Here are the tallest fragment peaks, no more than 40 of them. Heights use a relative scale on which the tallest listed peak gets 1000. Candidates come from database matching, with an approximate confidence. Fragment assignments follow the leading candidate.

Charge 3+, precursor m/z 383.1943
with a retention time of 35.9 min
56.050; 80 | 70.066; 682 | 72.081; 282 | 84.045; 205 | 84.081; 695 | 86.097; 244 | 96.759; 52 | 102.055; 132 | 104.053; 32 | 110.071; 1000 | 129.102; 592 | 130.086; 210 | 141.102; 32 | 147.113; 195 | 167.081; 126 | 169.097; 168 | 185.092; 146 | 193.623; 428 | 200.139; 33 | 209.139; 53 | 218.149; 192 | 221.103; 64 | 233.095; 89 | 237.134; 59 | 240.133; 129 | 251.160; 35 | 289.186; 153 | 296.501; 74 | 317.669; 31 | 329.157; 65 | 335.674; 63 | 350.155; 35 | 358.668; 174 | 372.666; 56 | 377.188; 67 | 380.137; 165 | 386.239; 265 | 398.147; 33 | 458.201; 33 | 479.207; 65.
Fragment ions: imm H (110.071), imm K-NH3 (84.081), imm P (70.066), y1-H2O+ (129.102), y4++ (193.623), imm V (72.081), y4+ (386.239), y1-NH3+ (130.086), imm E-H2O (84.045), y1+ (147.113), y2+ (218.149), int PA (169.097), b3-H2O+ (380.137), y3+ (289.186), a1+ (102.055), int PAA (240.133), a2+ (233.095), y8+++ (296.501), p-H2O+++ (377.188), b4-H2O+ (479.207), int HV (237.134), b6-H2O++ (372.666), int HV-CO (209.139), y2-H2O+ (200.139), b3+ (398.147), imm M (104.053), int PA-CO (141.102), y6-NH3++ (317.669)
Best hit: EMHVQHPAAK
Confidence in the match: 99%
Other candidates: none
PTMs: none
Molecular formula: C49H78N16O14S
Theoretical neutral mass: 1146.5604 Da
Error: +0.6 ppm
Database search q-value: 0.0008
From protein: T-complex protein 1 subunit gamma (TRIADDRAFT_50033, B3RS97)
Position in protein: 67-76
Measured neutral mass: 1146.561 Da

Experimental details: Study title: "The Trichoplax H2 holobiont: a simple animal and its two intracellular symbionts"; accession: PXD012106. Taxon: Trichoplax sp. H2. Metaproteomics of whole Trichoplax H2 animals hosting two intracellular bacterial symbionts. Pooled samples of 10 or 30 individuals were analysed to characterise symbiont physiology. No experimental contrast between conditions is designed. Digested with trypsin. The spectra come from Q Exactive, and fragmentation was by HCD.